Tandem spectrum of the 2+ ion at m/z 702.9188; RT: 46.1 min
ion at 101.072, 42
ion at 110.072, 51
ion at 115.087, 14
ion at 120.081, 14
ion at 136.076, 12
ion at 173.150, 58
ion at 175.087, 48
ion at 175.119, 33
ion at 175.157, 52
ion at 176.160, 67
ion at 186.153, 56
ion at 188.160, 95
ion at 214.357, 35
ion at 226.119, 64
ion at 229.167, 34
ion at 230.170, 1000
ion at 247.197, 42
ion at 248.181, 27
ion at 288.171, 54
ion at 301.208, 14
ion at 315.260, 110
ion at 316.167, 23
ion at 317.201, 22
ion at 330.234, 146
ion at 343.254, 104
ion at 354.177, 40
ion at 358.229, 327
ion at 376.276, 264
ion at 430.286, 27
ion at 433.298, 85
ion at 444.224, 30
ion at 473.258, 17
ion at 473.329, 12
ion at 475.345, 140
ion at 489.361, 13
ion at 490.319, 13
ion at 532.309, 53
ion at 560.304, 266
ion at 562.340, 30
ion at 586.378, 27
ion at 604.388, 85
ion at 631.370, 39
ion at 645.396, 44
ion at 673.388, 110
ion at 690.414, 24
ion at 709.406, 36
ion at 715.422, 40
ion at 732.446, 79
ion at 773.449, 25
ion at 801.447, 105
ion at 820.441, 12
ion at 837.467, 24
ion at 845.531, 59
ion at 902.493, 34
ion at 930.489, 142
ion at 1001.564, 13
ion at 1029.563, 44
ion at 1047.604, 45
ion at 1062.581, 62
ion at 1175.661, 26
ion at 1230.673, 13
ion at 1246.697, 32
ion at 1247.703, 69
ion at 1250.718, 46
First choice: [+229.1629]-QW[+15.9949]LQEVK[+229.1629], 90%
Mods: a TMT 6/10/11-plex tag on the N-terminus, oxidation on W2 and a TMT 6/10/11-plex tag on K7
Calculated monoisotopic mass: 1403.8178 Da
Explained intensity: 67%
Cleavages seen: 6 of 6
Protein match: Aspartate aminotransferase, mitochondrial (Got2, P05202)
Taxon: Mus musculus
Precursor neutral mass: 1403.823 Da
Ion assignments: 376.28: y1; 475.35: y2; 604.39: y3; 732.45: y4; 845.53: y5; 1047.60: y6; 358.23: b1; 560.30: b2; 673.39: b3; 801.45: b4; 930.49: b5; 1029.56: b6; 586.38: y3-H2O; 715.42: y4-NH3; 330.23: a1; 532.31: a2; 645.40: a3; 773.45: a4; 902.49: a5; 1001.56: a6; 288.17: internal W[+15.9949]L-CO; 316.17: internal W[+15.9949]L; 444.22: internal W[+15.9949]LQ; 101.07: imm(Q); 230.17: cleaved tag

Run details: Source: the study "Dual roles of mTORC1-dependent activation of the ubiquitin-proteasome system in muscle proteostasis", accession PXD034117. The material is from Mus musculus. Conditions of this sample: material: skeletal muscle. Proteins were subjected to digestion with trypsin. Mass spectrometer used: Q Exactive HF.